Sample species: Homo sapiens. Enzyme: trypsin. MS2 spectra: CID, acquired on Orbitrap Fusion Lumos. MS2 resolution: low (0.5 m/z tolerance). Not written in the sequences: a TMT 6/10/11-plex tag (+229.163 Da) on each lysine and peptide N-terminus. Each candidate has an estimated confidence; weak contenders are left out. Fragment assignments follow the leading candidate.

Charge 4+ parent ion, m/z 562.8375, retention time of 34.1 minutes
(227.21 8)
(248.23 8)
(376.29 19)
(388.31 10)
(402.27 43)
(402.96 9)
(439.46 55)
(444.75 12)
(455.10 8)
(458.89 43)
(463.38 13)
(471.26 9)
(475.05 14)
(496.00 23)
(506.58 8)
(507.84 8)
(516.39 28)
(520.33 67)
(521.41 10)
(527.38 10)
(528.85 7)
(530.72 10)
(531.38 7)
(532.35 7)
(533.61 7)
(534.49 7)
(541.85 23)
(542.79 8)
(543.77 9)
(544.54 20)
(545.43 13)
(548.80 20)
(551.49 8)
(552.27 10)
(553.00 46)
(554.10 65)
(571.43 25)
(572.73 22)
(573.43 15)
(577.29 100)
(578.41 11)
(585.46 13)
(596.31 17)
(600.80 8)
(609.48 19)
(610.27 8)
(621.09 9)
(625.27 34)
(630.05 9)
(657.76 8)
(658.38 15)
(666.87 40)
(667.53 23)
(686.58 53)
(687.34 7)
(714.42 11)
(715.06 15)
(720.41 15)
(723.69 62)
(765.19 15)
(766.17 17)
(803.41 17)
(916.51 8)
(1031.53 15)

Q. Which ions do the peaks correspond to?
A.
y1 +K 376.29
y2 +S 463.38
y3 +G 520.33
y4 2+ +K 439.46
y5 2+ +L 496.00
y6 2+ +N 553.00
y7 2+ +L 609.48
y8 2+ +D 666.87
y9 2+ +I 723.69
b3 +ISM(ox) 577.29
b5 +PE 803.41
b6 +I 916.51
b6 2+ 458.89
b7 +D 1031.53
b7 2+ 516.39
b8 2+ +L 572.73
b9 2+ +N 630.05
b10 2+ +L 686.58
a2 402.27
y3 M+1 521.41
b3 M+1 578.41

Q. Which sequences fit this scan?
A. ISM(ox)PEIDLNLKGSK (confidence 99%)

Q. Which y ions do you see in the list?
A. y1, y2, y3, y4, y5, y6, y7, y8 and y9.

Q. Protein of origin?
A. Neuroblast differentiation-associated protein AHNAK (AHNAK, Q09666), residues 3293 to 3306.

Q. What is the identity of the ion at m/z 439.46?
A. The peak at m/z 439.46 is y4 2+: the last 4 residues (KGSK), charge 2+.